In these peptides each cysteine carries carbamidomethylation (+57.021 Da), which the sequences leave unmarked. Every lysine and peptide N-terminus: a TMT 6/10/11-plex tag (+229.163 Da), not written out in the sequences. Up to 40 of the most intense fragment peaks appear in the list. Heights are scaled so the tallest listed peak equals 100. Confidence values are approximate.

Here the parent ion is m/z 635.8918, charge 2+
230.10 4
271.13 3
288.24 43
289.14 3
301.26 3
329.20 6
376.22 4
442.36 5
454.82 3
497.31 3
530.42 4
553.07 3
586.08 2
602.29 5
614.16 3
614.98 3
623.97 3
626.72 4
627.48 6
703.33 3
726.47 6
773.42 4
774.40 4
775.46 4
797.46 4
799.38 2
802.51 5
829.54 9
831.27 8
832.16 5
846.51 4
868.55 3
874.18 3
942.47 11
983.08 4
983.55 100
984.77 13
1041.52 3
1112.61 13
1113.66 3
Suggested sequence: VIGQVAADLR, probability 99%
PTMs: only the fixed ones | Chemical formula: C53[13C]4H100N15[15N]O16 | Precursor mass error: +6.5 ppm | Explained intensity: 60% | Bonds covered: 6 of 9 | Protein: Large ribosomal subunit protein uL6 (rplF, P0AG57) | Residues: 140-149 | Taxon: Escherichia coli | Cleavage: one end was not made by the enzyme
What each peak is: 271.13 = y2-NH3; 288.24 = y2; 301.26 = a1; 329.20 = b1; 442.36 = b2; 726.47 = b5; 797.46 = b6; 829.54 = y8; 868.55 = b7; 942.47 = y9; 983.55 = b8

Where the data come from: Derived from Escherichia coli. The sample: strain: DH5-alpha; material: cell lysate digest; medium: LB broth. For digestion, trypsin was used. MS2 spectra: CID, acquired on Orbitrap Fusion. Fragment tolerance: 0.5 m/z.